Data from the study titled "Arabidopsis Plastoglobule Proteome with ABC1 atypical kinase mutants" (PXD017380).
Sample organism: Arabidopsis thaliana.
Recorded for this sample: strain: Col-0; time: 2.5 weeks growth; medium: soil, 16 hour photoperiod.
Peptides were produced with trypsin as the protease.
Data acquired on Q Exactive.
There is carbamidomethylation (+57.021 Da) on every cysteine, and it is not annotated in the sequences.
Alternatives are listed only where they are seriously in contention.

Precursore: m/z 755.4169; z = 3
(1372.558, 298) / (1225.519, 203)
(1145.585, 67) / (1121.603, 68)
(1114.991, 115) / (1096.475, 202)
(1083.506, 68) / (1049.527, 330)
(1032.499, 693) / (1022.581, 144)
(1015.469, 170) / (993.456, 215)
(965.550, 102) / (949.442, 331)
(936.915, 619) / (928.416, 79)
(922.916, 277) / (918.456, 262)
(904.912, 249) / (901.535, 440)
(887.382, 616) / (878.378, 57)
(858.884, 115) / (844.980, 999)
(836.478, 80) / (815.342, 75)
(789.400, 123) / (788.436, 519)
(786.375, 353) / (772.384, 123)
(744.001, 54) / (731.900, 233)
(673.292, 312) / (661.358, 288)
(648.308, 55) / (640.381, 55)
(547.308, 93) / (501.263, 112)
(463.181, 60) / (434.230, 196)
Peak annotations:
y6 640.38
y11 1121.60
y14^2 731.90
y15^2 788.44
y16^2 844.98
y17^2 901.54
y18^2 965.55
y19^2 1022.58
y8-NH3 836.48
Peptide candidates:
  GYNQILLNARPNGVNPNGKPK, fairly confident
Theoretical neutral mass: 2263.2185 Da | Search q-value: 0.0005
Likely also present: TREGNDLYM(+15.99)EM(+15.99)KESGVINEQNLAESK, 4+, precursor 755.10. Ions: y5 547.31, b6 673.29, b7 786.38, y8 918.46, b8 949.44, y9 1032.50, b9 1096.48, y10 1145.59, b10 1225.52, b11 1372.56